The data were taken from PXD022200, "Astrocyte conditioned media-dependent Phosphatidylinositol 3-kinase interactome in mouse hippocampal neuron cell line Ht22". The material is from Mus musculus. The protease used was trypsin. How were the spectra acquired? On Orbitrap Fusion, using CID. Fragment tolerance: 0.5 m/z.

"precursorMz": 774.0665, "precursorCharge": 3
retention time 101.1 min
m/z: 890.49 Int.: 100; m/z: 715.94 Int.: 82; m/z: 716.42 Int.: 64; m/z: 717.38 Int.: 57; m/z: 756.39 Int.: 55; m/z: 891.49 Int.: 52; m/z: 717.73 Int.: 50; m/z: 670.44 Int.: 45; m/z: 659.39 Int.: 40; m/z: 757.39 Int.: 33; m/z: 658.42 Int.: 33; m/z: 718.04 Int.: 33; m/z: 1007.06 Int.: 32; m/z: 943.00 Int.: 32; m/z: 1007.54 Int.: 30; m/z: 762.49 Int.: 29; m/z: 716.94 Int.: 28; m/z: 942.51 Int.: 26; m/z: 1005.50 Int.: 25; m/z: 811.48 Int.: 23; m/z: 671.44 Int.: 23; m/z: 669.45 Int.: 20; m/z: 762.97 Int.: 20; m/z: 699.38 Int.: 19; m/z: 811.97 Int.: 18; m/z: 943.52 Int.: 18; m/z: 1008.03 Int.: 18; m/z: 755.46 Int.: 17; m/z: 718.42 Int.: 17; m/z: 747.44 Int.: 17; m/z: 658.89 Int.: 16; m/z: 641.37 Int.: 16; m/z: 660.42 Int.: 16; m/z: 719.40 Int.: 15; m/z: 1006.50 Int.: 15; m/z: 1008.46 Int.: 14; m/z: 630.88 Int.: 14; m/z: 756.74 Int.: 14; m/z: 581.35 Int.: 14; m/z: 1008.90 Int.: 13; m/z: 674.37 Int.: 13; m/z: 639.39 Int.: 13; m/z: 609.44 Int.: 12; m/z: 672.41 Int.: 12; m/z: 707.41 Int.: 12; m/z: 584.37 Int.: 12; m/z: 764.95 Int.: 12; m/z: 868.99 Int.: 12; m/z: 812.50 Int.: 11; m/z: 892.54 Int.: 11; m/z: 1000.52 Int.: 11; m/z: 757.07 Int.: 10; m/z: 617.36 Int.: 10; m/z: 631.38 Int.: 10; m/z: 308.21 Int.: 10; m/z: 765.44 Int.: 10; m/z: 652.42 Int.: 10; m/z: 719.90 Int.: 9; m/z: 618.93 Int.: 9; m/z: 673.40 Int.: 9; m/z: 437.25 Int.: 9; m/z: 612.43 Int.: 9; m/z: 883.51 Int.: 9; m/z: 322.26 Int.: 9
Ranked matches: {"GLHEFDALK(itraq8)DPEVNEFR": "99%"}
Modifications: an iTRAQ 8-plex tag on K9
Explained intensity: 36%
Bond coverage: 9 of 16
From protein: Phosphatidylinositol 4,5-bisphosphate 3-kinase catalytic subunit beta isoform (Pik3cb, Q8BTI9)
Residues whose order the peaks leave open: G1-L2, A7-L8, P11-E15, F16-R17
Explained peaks: y2 at 322.26, y7 at 890.49, y8 at 1005.50, y11^2 at 811.48, y12^2 at 868.99, y13^2 at 942.51, y14^2 at 1007.06, y15^3 at 717.73, b3 at 308.21, b4 at 437.25, b5 at 584.37, b6 at 699.38, b8 at 883.51, b9^2 at 658.42, b10^2 at 715.94, y7 13C at 891.49, y8 13C at 1006.50